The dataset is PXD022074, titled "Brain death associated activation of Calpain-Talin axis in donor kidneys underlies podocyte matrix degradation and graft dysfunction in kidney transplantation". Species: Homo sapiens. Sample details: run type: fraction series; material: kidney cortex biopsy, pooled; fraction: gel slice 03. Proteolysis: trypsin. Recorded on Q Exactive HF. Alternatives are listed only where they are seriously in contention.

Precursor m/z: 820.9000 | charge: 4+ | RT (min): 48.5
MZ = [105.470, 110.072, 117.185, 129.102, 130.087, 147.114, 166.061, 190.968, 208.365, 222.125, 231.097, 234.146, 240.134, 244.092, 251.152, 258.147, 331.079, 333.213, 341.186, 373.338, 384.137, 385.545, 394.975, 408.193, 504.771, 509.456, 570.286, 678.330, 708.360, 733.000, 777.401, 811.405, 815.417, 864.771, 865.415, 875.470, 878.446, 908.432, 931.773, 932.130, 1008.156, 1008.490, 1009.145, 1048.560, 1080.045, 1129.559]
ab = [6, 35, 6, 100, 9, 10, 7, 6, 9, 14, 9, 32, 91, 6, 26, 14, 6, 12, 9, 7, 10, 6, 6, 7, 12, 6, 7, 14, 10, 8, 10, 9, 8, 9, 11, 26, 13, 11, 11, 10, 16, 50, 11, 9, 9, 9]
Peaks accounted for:
mz,ion
147.114,y1
234.146,y2
333.213,y3
678.330,y6
777.401,y7
878.446,y8
1048.560,y10
708.360,y13++
1129.559,y20++
931.773,y25+++
1008.490,y27+++
258.147,b2
129.102,y1-H2O
130.087,y1-NH3
240.134,b2-H2O
341.186,b3-H2O
231.097,internal TE
110.072,immonium H
Hits:
* EKTEAEPTHVN[Deamidated]EEKLEHETAVTVSEEVSK: about even, 60%
* EKTEAEPTHVNEEKLEHETAVTVSEEVSK at M+1: less likely, 20%
Observed mass: 3279.571 Da